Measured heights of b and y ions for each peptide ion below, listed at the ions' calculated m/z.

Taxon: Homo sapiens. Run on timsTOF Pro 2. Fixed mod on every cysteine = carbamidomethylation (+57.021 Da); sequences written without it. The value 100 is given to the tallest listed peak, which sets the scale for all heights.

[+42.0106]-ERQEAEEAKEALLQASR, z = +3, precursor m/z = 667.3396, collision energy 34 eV
461.247	54 = y4+,
493.215	100 = b8++,
574.331	81 = y5+,
657.302	25 = b11++,
687.415	41 = y6+,
758.452	49 = y7+,
887.495	77 = y8+,
1015.589	59 = y9+

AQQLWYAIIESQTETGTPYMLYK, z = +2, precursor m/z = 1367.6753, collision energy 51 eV
310.176	17 = y2+,
441.246	32 = b4+,
554.301	32 = y4+,
790.388	44 = b6+,
814.417	45 = y6+,
861.425	39 = b7+,
972.486	100 = y8+,
974.509	15 = b8+,
1087.594	73 = b9+,
1202.576	48 = y10+,
1216.636	92 = b10+,
1303.624	73 = y11+,
1303.668	82 = b11+,
1518.714	33 = y13+,
1532.774	32 = b13+

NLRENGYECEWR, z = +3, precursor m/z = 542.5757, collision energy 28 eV
325.639	34 = y4++,
342.675	12 = b6++,
361.198	66 = y2+,
384.235	45 = b3+,
390.161	6 = y5++,
471.692	27 = y6++,
490.241	77 = y3+,
513.278	20 = b4+,
627.321	65 = b5+,
633.264	18 = b10++,
650.271	100 = y4+,
684.342	98 = b6+,
699.796	14 = y10++,
779.314	51 = y5+,
847.406	6 = b7+,
942.377	5 = y6+,
976.448	40 = b8+

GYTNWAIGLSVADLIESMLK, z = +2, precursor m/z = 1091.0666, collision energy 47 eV
436.183	61 = b4+,
607.312	100 = y5+,
622.262	52 = b5+,
720.396	89 = y6+,
806.383	54 = b7+,
833.480	100 = y7+,
948.507	57 = y8+,
1019.544	78 = y9+,
1118.613	74 = y10+,
1205.645	70 = y11+,
1375.750	59 = y13+,
1488.834	89 = y14+

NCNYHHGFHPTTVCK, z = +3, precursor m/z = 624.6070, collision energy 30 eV
307.143	95 = y2+,
345.127	100 = b5++,
353.184	48 = y6++,
389.124	68 = b3+,
421.713	65 = y7++,
442.167	95 = b7++,
507.260	42 = y4+,
552.187	18 = b4+,
592.287	55 = y10++,
608.307	65 = y5+,
689.246	80 = b5+,
705.360	57 = y6+,
783.339	68 = b13++,
883.326	18 = b7+,
1030.395	75 = b8+,
1183.568	47 = y10+

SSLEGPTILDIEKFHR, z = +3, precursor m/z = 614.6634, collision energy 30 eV
312.178	53 = y2+,
459.246	61 = y3+,
472.751	100 = y7++,
529.293	56 = y8++,
585.835	95 = y9++,
587.341	16 = y4+,
636.359	16 = y10++,
684.885	52 = y11++,
713.396	57 = y12++,
716.384	64 = y5+,
777.917	71 = y13++,
829.468	75 = y6+,
834.459	60 = y14++,
944.495	55 = y7+,
1057.579	29 = y8+,
1170.663	29 = y9+

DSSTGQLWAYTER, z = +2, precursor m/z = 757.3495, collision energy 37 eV
304.162	50 = y2+,
391.146	85 = b4+,
405.209	12 = y3+,
568.273	24 = y4+,
576.226	12 = b6+,
639.310	60 = y5+,
689.310	25 = b7+,
825.389	100 = y6+,
875.389	75 = b8+,
938.473	44 = y7+,
946.427	12 = b9+,
1066.532	13 = y8+,
1109.490	12 = b10+,
1123.553	48 = y9+,
1224.601	70 = y10+,
1311.633	51 = y11+

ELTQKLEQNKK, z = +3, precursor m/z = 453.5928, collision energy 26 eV
275.208	68 = y2+,
389.251	12 = y3+,
421.735	73 = b7++,
444.269	79 = y7++,
472.240	51 = b4+,
485.764	100 = b8++,
508.298	28 = y8++,
517.309	26 = y4+,
558.822	92 = y9++,
646.352	100 = y5+,
759.436	66 = y6+,
842.462	31 = b7+,
887.531	22 = y7+

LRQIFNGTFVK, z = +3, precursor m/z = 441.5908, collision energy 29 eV
270.192	100 = b2+,
393.250	16 = y3+,
398.251	86 = b3+,
415.238	38 = b7++,
511.335	63 = b4+,
551.319	35 = y5+,
658.404	44 = b5+,
665.362	39 = y6+,
812.430	15 = y7+,
829.468	9 = b7+